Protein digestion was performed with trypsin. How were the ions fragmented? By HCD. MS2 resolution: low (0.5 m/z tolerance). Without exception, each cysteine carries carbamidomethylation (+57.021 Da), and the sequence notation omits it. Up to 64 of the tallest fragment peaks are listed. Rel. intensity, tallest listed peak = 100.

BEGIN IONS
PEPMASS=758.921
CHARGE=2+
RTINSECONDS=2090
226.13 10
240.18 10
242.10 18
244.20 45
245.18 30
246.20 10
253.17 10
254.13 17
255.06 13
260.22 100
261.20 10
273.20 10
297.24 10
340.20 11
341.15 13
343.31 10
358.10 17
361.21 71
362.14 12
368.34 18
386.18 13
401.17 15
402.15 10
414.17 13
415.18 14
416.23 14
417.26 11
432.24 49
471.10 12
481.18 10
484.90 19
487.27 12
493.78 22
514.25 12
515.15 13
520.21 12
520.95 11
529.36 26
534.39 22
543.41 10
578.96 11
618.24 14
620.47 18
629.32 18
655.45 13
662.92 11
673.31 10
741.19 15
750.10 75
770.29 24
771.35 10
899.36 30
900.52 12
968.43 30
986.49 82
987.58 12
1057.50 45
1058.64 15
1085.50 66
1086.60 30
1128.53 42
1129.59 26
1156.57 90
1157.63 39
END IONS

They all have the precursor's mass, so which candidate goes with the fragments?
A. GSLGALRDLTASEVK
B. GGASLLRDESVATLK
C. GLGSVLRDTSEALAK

(B)

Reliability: 0.99
What each peak is: 260.22: y_2, 273.20: b_4, 358.10: a_5, 361.21: y_3, 362.14: y_3 iso1, 386.18: b_5, 415.18: y_4-17, 432.24: y_4, 481.18: b_6-18, 514.25: y_5-17, 618.24: y_6, 655.45: b_7, 750.10: p-18^2+, 770.29: b_8, 771.35: b_8 iso1, 899.36: b_9, 900.52: b_9 iso1, 968.43: b_10-18, 986.49: b_10, 987.58: b_10 iso1, 1085.50: b_11, 1086.60: b_11 iso1, 1156.57: b_12, 1157.63: b_12 iso1